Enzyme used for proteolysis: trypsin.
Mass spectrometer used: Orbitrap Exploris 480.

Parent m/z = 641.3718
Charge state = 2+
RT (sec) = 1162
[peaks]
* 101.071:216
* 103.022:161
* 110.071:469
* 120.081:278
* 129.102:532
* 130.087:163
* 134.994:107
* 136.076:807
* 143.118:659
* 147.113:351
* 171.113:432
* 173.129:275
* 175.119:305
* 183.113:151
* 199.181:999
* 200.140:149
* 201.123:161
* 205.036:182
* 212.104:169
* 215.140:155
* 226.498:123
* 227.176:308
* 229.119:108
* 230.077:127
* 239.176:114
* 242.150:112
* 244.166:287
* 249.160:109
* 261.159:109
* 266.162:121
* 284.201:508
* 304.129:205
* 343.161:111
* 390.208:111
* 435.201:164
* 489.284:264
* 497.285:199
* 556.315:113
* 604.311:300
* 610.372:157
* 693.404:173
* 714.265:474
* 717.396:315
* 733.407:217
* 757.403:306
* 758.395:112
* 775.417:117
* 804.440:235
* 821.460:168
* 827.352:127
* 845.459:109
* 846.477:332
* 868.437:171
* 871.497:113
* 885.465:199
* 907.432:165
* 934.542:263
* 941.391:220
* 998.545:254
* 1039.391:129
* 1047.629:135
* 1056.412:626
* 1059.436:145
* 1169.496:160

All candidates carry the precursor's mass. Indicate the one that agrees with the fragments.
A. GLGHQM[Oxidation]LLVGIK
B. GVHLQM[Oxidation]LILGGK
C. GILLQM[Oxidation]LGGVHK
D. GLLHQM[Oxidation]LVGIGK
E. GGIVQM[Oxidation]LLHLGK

C.

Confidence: confident
Explained peaks: 147.113 y1, 497.285 y5, 610.372 y6, 757.403 y7, 885.465 y8, 998.545 y9, 556.315 y10^2+, 171.113 b2, 284.201 b3, 129.102 y1-H2O, 130.087 y1-NH3, 266.162 y2-H2O, 693.404 y7-CH4SO, 821.460 y8-CH4SO, 868.437 y8-NH3, 1047.629 y10-CH4SO, 143.118 a2, 101.071 immonium Q, 110.071 immonium H